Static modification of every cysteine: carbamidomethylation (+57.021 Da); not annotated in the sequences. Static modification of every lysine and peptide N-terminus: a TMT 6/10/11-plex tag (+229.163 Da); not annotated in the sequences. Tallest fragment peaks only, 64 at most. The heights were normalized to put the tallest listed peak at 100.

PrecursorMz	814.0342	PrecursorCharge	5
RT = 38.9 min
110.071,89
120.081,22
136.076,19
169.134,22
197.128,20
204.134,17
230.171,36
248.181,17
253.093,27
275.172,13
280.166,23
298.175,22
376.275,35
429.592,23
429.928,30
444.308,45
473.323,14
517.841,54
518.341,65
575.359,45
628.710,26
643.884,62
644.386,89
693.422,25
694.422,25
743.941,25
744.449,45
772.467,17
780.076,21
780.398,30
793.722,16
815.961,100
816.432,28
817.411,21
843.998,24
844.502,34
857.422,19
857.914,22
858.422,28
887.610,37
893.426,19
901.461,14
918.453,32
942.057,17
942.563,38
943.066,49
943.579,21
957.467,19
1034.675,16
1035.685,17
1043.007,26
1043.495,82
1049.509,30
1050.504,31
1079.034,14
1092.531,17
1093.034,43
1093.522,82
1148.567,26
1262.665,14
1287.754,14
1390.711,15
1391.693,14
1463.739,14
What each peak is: y1 (376.275) | y4 (887.610) | y4(2+) (444.308) | y5 (1034.675) | y5(2+) (517.841) | y6(2+) (575.359) | y7(2+) (643.884) | y7(3+) (429.592) | y8(2+) (693.422) | y9(2+) (743.941) | y11(2+) (843.998) | y13(2+) (942.057) | b5 (817.411) | b6 (918.453) | b7 (1049.509) | b8 (1148.567) | b10 (1390.711) | b13(2+) (857.422) | b18(2+) (1092.531) | int. PVT-H2O (280.166) | int. PVT (298.175) | imm. H (110.071) | imm. F (120.081) | intact tag (230.171) | y7(3+) iso1 (429.928) | y5(2+) iso1 (518.341) | y7(2+) iso1 (644.386) | y9(2+) iso1 (744.449) | y11(2+) iso1 (844.502) | y13(2+) iso1 (942.563) | y13(2+) iso2 (943.066) | y5 iso1 (1035.685) | b7 iso1 (1050.504)
ID: LESEETMVLEAHDAQGDVPVTVTVHDFPGKK
Probability: 0.99
Alternatives: nothing close
Modifications: only the fixed ones
Formula: C171[13C]12H292N41[15N]3O57S
Calculated mass: 4065.1337 Da
Explained intensity: 58%
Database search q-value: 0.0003
Protein's organism: Homo sapiens
Precursor neutral mass: 4065.135 Da
Residues the ladder does not order: L1-E5, L9-E10, A11-D13, A14-V18, P19-V20, T21-V22, P28-K30

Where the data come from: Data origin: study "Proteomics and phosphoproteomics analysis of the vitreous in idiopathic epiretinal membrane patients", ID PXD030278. Sample species: Homo sapiens. The digesting enzyme was trypsin. Instrument: Orbitrap Exploris 480, HCD.